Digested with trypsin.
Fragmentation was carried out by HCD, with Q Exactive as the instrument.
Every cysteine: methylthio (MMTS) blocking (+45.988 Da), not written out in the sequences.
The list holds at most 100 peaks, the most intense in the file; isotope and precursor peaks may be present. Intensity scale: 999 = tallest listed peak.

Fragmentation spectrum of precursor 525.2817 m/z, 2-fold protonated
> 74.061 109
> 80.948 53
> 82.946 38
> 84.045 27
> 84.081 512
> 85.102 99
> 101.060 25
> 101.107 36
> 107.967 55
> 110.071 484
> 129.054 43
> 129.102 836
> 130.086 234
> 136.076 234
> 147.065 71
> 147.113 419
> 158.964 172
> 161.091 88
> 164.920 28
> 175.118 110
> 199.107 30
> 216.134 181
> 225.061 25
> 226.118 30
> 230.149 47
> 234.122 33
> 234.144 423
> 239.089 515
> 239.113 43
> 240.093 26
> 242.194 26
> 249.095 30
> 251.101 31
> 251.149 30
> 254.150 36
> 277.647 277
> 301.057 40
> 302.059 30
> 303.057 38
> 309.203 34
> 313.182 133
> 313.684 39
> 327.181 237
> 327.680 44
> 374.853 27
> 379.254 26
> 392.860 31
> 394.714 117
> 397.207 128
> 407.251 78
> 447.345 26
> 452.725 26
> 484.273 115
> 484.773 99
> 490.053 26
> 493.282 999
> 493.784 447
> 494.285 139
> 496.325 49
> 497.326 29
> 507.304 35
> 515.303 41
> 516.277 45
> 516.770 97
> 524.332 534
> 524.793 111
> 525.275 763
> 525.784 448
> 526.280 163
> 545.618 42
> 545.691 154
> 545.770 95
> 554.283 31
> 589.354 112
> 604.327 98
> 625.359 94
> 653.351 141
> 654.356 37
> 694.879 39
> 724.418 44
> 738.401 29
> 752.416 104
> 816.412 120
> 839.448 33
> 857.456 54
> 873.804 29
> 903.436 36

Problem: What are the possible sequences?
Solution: RIHM[Oxidation]VYSK [0.98]

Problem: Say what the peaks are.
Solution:
84.081: imm. K-NH3
101.107: imm. K
110.071: imm. H
129.102: y(1)-H2O
130.086: y(1)-NH3
136.076: imm. Y
147.113: y(1)
216.134: y(2)-H2O
234.144: y(2)
242.194: a(2)
277.647: b(4)²⁺
327.181: b(5)²⁺
327.680: b(5)²⁺ M+1
379.254: a(3)
397.207: y(3)
407.251: b(3)
493.282: precursor-CH4SO²⁺
493.784: precursor-CH4SO²⁺ M+1
494.285: precursor-CH4SO²⁺ M+2
516.277: precursor-H2O²⁺
516.770: precursor-NH3²⁺
554.283: b(4)
589.354: b(5)-CH4SO
625.359: a(5)
653.351: b(5)
654.356: b(5) M+1
752.416: b(6)-CH4SO
816.412: b(6)
839.448: b(7)-CH4SO
903.436: b(7)

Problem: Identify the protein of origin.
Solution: U1 small nuclear ribonucleoprotein 70 kDa (SNRNP70, P08621), residues 131 to 138.

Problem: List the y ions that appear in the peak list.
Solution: y1, y2 and y3.

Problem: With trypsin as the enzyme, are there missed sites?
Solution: The number of missed sites is 1: after R1.

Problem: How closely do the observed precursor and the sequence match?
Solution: The error is +0.1 ppm relative to the theoretical m/z of 525.2817.